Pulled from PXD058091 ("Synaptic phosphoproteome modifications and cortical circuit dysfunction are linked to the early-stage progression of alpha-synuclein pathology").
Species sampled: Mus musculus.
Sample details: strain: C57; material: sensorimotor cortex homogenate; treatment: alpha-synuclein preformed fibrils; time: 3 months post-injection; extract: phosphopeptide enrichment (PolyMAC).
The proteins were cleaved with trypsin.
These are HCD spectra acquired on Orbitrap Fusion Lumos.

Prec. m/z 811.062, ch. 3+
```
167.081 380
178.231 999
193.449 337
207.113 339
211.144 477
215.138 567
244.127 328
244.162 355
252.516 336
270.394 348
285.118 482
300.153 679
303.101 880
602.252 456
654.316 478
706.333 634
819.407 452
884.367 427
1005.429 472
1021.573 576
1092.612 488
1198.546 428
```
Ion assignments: 706.33 is y7, 819.41 is y8, 1198.55 is y11, 303.10 is b2, 602.25 is b5, 244.13 is y2-NH3, 300.15 is int. ELG
Best candidate: [Acetyl]-MELGELLYNKSEYIETASGNK
P(correct): 90%
Modified residues: acetylation on the N-terminus | Chemical formula: C106H167N25O38S | Calculated monoisotopic mass: 2430.1625 Da | Share of listed intensity explained: 35% | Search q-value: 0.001 | Neutral mass: 2430.164 Da